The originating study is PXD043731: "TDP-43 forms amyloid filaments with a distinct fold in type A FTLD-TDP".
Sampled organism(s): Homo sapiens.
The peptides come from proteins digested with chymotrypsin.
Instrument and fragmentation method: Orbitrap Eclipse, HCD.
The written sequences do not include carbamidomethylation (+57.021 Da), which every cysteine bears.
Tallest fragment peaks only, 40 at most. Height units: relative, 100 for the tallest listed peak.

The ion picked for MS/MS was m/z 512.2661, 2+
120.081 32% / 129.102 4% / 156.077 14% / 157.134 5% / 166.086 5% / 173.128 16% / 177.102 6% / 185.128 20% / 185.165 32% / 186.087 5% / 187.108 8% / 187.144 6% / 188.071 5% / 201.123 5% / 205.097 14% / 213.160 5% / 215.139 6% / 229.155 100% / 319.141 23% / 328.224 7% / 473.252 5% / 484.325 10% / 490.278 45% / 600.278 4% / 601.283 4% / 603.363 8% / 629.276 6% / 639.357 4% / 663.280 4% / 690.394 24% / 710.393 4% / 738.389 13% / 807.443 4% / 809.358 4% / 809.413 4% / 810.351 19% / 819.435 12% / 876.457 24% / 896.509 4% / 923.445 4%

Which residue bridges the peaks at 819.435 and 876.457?
Between the peaks lies a gap of 57.022, matching glycine (G), for which the residue mass is 57.021.

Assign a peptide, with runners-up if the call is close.
FGESLPARF
Confidence: confident

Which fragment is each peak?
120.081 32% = imm(F) / 129.102 4% = n/a / 156.077 14% = n/a / 157.134 5% = n/a / 166.086 5% = y1 / 173.128 16% = n/a / 177.102 6% = a2 / 185.128 20% = n/a / 185.165 32% = n/a / 186.087 5% = n/a / 187.108 8% = n/a / 187.144 6% = n/a / 188.071 5% = n/a / 201.123 5% = n/a / 205.097 14% = b2 / 213.160 5% = n/a / 215.139 6% = n/a / 229.155 100% = n/a / 319.141 23% = n/a / 328.224 7% = n/a / 473.252 5% = y4-NH3 / 484.325 10% = n/a / 490.278 45% = y4 / 600.278 4% = n/a / 601.283 4% = n/a / 603.363 8% = y5 / 629.276 6% = n/a / 639.357 4% = n/a / 663.280 4% = n/a / 690.394 24% = y6 / 710.393 4% = n/a / 738.389 13% = n/a / 807.443 4% = n/a / 809.358 4% = n/a / 809.413 4% = n/a / 810.351 19% = n/a / 819.435 12% = y7 / 876.457 24% = y8 / 896.509 4% = n/a / 923.445 4% = n/a

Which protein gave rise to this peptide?
NAD-dependent protein deacetylase sirtuin-2 (SIRT2, Q8IXJ6), residues 235 to 243.

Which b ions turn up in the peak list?
b2.

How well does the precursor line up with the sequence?
The calculated value is m/z 512.2665, and the resulting error is -0.9 ppm.